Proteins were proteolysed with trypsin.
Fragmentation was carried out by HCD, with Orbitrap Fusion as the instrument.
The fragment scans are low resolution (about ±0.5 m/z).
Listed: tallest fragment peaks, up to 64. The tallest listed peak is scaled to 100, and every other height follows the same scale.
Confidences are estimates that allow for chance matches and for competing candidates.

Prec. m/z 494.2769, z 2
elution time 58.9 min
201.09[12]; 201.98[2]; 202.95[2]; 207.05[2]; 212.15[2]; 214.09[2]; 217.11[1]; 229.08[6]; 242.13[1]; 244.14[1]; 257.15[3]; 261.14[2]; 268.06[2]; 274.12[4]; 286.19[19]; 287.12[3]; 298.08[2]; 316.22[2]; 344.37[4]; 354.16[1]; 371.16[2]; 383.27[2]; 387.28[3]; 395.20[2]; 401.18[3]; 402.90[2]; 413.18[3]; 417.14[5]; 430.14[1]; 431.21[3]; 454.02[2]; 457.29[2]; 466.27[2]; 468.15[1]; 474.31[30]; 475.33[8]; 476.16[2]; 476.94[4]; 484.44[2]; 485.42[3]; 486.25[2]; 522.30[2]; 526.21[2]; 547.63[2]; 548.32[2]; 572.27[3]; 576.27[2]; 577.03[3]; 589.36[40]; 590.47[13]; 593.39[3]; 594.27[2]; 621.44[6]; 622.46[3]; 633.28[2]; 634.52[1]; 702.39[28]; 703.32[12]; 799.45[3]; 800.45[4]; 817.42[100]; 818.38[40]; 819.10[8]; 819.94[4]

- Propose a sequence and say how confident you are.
  1. GIDLDSIVR 0.99

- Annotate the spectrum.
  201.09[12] unknown; 201.98[2] unknown; 202.95[2] unknown; 207.05[2] unknown; 212.15[2] unknown; 214.09[2] unknown; 217.11[1] unknown; 229.08[6] unknown; 242.13[1] unknown; 244.14[1] unknown; 257.15[3] y2-NH3; 261.14[2] unknown; 268.06[2] unknown; 274.12[4] y2; 286.19[19] b3; 287.12[3] unknown; 298.08[2] unknown; 316.22[2] unknown; 344.37[4] unknown; 354.16[1] unknown; 371.16[2] unknown; 383.27[2] unknown; 387.28[3] y3; 395.20[2] unknown; 401.18[3] unknown; 402.90[2] unknown; 413.18[3] unknown; 417.14[5] unknown; 430.14[1] unknown; 431.21[3] unknown; 454.02[2] unknown; 457.29[2] unknown; 466.27[2] unknown; 468.15[1] unknown; 474.31[30] y4; 475.33[8] y4 M+1; 476.16[2] unknown; 476.94[4] unknown; 484.44[2] unknown; 485.42[3] parent-H2O²⁺; 486.25[2] unknown; 522.30[2] unknown; 526.21[2] unknown; 547.63[2] unknown; 548.32[2] unknown; 572.27[3] y5-NH3; 576.27[2] unknown; 577.03[3] unknown; 589.36[40] y5; 590.47[13] y5 M+1; 593.39[3] unknown; 594.27[2] unknown; 621.44[6] unknown; 622.46[3] unknown; 633.28[2] unknown; 634.52[1] unknown; 702.39[28] y6; 703.32[12] y6 M+1; 799.45[3] y7-H2O; 800.45[4] y7-NH3; 817.42[100] y7; 818.38[40] y7 M+1; 819.10[8] unknown; 819.94[4] unknown

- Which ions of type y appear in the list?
  y2, y3, y4, y5, y6 and y7.

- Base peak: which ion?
  The identity of the m/z 817.42 peak is y7: the last 7 residues (DLDSIVR), charge 1+.

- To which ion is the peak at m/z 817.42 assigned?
  The signal at m/z 817.42 corresponds to y7, namely the last 7 residues (DLDSIVR), charge 1+.